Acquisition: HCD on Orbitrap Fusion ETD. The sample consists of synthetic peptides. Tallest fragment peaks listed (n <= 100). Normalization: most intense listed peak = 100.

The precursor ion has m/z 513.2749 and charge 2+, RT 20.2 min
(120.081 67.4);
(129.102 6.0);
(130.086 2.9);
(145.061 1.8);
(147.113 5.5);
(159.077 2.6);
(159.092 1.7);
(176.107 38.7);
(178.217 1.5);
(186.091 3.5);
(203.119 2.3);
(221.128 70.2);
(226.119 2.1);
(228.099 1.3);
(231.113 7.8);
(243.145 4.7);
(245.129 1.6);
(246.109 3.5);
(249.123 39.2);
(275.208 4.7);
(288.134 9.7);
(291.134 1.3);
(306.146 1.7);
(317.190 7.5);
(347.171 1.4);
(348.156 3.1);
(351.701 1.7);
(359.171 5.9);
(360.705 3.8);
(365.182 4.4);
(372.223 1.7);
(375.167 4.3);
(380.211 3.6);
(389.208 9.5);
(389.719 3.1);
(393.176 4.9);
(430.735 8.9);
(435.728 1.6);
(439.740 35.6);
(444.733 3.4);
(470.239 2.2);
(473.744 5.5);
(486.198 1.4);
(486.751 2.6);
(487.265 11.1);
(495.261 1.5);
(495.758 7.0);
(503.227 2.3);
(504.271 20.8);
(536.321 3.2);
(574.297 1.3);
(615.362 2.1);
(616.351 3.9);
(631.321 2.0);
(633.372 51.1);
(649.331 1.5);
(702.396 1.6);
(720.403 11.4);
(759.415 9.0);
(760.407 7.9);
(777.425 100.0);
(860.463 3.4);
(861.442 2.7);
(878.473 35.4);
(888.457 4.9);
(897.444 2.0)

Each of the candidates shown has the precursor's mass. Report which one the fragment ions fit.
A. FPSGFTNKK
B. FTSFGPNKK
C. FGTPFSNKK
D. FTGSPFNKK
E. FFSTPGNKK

The answer is D, FTGSPFNKK.

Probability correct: 99%
Peak labels: [(120.081, "imm. F"), (129.102, "y(1)-18"), (130.086, "y(1)-17"), (145.061, "internal GS"), (147.113, "y(1)"), (159.077, "internal TG"), (221.128, "a(2)"), (228.099, "internal TGS-18"), (231.113, "b(2)-18"), (243.145, "internal NK"), (245.129, "internal PF"), (246.109, "internal TGS"), (249.123, "b(2)"), (275.208, "y(2)"), (288.134, "b(3)-18"), (306.146, "b(3)"), (317.190, "y(5)^2"), (351.701, "y(6)-18^2"), (359.171, "internal PFN"), (360.705, "y(6)^2"), (365.182, "a(4)"), (372.223, "y(3)-17"), (375.167, "b(4)-18"), (380.211, "y(7)-18^2"), (393.176, "b(4)"), (430.735, "y(8)-18^2"), (439.740, "y(8)^2"), (487.265, "internal PFNK"), (504.271, "prec-18^2"), (536.321, "y(4)"), (616.351, "y(5)-17"), (633.372, "y(5)"), (702.396, "y(6)-18"), (720.403, "y(6)"), (759.415, "y(7)-18"), (760.407, "y(7)-18 13C"), (777.425, "y(7)"), (860.463, "y(8)-18"), (878.473, "y(8)")]